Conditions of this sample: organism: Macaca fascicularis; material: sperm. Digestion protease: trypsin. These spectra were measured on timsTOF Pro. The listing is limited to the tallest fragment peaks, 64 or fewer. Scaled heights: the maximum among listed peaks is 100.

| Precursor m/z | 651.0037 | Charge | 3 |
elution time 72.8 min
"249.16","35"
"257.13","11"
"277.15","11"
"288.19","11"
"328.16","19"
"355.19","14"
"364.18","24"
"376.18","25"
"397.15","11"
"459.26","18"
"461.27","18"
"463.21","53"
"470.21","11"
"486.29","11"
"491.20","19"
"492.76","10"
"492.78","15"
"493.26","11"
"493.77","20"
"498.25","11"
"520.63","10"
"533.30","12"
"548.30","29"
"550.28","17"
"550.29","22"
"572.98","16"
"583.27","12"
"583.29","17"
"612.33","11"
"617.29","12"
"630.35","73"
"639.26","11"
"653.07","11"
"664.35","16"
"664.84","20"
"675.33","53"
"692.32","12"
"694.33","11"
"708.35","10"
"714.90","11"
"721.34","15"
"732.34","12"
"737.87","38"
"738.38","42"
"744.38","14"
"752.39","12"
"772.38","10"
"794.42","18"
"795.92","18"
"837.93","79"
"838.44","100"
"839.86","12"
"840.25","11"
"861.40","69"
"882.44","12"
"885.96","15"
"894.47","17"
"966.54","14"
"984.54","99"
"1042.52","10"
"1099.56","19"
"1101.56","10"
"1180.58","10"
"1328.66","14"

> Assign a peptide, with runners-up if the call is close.
YLSLFDIDPEKPSWLK - 99%

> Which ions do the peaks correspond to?
y4 (533.30), y5 +P (630.35), y8 +PEK (984.54), y8++ (492.78), y9 +D (1099.56), y9++ (550.29), y11++ +DI (664.35), y12++ +F (737.87), y13++ +L (794.42), y14++ +S (837.93), y15++ +L (894.47), b2 +YL (277.15), b3 +S (364.18), y5-H2O (612.33), y8-H2O (966.54), y15-NH3++ (885.96), b4-H2O (459.26), b6-H2O (721.34), a2 (249.16), int(LFD) (376.18), int(LSLF) (461.27), y11++ 13C (664.84), y12++ 13C (738.38), y14++ 13C (838.44)

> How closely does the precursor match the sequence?
By calculation the m/z is 651.0119, which means an error of -12.6 ppm.

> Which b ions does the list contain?
b2 and b3.

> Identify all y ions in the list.
y4, y5, y8, y9, y11, y12, y13, y14 and y15.